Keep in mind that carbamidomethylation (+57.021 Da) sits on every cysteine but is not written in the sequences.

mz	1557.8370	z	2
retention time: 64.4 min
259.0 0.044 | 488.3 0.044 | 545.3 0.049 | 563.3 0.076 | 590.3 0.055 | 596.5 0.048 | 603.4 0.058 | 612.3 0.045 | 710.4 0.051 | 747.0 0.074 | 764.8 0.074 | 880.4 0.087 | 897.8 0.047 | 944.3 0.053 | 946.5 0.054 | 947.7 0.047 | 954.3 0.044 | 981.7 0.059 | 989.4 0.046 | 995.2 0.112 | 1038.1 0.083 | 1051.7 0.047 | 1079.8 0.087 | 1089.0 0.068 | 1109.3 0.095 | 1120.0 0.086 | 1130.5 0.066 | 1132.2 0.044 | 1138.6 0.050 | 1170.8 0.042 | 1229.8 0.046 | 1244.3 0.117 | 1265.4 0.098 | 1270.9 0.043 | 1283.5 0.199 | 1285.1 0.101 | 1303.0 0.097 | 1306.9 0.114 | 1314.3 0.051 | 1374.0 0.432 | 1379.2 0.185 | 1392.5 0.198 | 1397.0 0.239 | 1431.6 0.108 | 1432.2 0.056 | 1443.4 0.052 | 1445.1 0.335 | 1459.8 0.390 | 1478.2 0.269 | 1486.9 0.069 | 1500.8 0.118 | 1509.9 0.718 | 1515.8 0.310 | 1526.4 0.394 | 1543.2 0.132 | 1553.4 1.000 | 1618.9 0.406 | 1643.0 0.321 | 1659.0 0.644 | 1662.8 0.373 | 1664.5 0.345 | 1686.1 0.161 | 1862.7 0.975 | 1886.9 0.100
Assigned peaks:
mz,ion
590.3,y6
946.5,y9 +DQI
1686.1,b17
603.4,b6-18
989.4,a10
Match: DLYAGTPVSLIVTSPNGSIVAIDQITVGADK
Confidence in the match: 0.60
Other possibilities: none close
Measured neutral mass: 3113.659 Da

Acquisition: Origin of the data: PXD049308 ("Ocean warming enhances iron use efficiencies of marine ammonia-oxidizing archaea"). The sample was obtained from Nitrosopumilus maritimus SCM1. Experimental condition: strain: SCM1; material: whole cells; medium: trace metal clean medium with 1 mM ammonia. Digest: trypsin. Instrument used: Orbitrap Fusion. Expect fragment mass errors of up to 0.5 m/z.